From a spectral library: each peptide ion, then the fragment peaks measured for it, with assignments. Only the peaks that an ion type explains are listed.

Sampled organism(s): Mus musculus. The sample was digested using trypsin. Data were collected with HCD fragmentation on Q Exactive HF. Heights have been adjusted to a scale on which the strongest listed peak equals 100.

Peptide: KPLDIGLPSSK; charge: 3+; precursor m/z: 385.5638
m=129.102 h=58 = y1-H2O;
m=130.086 h=32 = y1-NH3;
m=147.113 h=55 = y1;
m=209.618 h=50 = y4 2+;
m=216.134 h=12 = y2-H2O;
m=234.145 h=30 = y2;
m=321.177 h=40 = y3;
m=326.170 h=22 = internal PLD;
m=400.216 h=14 = y4-H2O;
m=418.227 h=100 = y4;
m=454.266 h=30 = b4;
m=624.371 h=86 = b6
Conf.: firm